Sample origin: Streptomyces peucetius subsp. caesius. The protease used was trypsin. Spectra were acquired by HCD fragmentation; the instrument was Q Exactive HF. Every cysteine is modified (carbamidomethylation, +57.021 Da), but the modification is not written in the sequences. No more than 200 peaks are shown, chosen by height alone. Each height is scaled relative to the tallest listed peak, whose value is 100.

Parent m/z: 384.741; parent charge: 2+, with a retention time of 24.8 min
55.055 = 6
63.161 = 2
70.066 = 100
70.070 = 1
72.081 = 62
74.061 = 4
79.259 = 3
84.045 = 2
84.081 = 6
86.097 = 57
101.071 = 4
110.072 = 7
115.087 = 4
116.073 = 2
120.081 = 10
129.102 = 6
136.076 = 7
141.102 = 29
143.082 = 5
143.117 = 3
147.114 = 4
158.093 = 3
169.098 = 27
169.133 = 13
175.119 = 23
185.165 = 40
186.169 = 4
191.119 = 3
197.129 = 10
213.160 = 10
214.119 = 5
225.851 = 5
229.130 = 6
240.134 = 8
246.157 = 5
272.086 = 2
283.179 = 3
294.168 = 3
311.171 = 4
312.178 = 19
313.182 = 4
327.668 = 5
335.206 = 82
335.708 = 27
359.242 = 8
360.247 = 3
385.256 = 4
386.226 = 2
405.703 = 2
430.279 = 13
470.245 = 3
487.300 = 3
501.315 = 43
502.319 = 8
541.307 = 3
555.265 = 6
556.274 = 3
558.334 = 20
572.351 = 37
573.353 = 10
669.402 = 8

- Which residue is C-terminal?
  It is arginine (R).

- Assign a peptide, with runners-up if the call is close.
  {"VPAAALAR": "firm"}

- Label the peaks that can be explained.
  70.066 (imm. P), 335.206 (y7^2), 72.081 (imm. V), 86.097 (imm. L/I), 501.315 (y5), 572.351 (y6), 141.102 (int. PA-CO), 169.098 (int. PA), 335.708 (y7^2 M+1), 175.119 (y1), 169.133 (a2), 430.279 (y4), 573.353 (y6 M+1), 197.129 (b2), 359.242 (y3), 669.402 (y7), 502.319 (y5 M+1), 240.134 (int. PAA), 229.130 (y2-NH3), 143.082 (int. AA), 246.157 (y2), 214.119 (int. AAA), 115.087 (int. AA-CO), 311.171 (int. PAAA), 158.093 (y1-NH3), 360.247 (y3 M+1)

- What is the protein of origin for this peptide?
  Histidinol dehydrogenase (hisD, A0ABY6IKK9), residues 72 to 79.